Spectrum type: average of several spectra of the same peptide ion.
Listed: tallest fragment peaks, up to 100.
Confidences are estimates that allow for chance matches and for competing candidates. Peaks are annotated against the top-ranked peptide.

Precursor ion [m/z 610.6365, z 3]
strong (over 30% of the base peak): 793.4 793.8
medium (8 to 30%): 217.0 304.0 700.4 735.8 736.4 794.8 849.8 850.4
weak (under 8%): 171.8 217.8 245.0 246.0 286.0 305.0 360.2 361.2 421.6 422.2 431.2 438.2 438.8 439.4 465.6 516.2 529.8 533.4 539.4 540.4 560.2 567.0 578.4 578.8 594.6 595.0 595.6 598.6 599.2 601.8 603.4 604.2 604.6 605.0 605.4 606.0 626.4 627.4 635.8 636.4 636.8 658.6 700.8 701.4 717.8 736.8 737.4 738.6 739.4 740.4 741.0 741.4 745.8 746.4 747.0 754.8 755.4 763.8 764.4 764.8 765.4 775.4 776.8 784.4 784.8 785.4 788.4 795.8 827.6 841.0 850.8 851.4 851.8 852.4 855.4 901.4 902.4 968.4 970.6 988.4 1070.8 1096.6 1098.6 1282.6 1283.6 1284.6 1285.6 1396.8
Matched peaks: y2 at 304.0 | y10++ at 578.4 | y11++ at 635.8 | y12++ at 700.4 | y13++ at 735.8 | y14++ at 793.4 | y15++ at 850.4 | b2 at 245.0 | b3 at 360.2 | b4 at 431.2 | b8 at 901.4 | b14++ at 763.8 | a2 at 217.0 | b3 M+1 at 361.2 | b8 M+1 at 902.4
Proposed peptides:
#1 MLDAEDILSTPKPDER - confident
Intensity explained: 37%

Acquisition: Sample species: Danio rerio. Precursor fragmentation: CID. Low-resolution MS/MS; allow 0.5 m/z on fragment masses.